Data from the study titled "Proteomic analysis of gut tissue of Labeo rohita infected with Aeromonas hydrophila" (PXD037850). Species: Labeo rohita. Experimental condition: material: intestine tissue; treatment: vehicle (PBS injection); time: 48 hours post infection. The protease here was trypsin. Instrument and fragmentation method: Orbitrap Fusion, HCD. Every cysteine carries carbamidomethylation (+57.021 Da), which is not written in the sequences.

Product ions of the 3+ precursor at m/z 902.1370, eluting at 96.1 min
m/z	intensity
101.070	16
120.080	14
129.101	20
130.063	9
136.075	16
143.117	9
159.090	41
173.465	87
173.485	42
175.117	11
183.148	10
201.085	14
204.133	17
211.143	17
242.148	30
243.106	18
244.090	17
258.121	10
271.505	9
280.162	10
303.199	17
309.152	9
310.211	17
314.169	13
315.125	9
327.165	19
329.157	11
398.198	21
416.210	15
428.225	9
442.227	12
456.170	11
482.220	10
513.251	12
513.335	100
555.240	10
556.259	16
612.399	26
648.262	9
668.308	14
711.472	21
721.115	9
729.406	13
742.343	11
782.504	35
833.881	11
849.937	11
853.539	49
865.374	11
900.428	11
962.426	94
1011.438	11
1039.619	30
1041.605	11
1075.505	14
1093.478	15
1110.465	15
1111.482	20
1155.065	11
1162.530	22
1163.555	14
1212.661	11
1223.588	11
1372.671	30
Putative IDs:
1. EAIQNPNDEVLQDQAWAAVVPLVGK - 99%
PTMs: none; Calculated mass: 2703.3868 Da; Precursor mass error: +0.9 ppm; Share of listed intensity explained: 45%; Cleavages seen: 14 of 24; Measured neutral mass: 2703.389 Da; Stretches of unproven order: E1-A2, P6-E9, V10-L11, Q12-A15, P21-L22, G24-K25
Fragment matches:
- y5, 513.335
- y9, 853.539
- immonium W, 159.090
- y8, 782.504
- y10, 1039.619
- int AAV, 242.148
- y6, 612.399
- y7, 711.472
- y1-H2O, 129.101
- y3, 303.199
- y2, 204.133
- int VPL, 310.211
- immonium Q, 101.070
- b5, 556.259
- b10-NH3, 1093.478
- b2, 201.085
- b3, 314.169
- b4, 442.227
- b9, 1011.438
- int AWA, 329.157
- b11, 1223.588
- int PNDE, 456.170
- b8-NH3, 865.374
- int PNDEV, 555.240
- int DQA, 315.125
- int WAAV, 428.225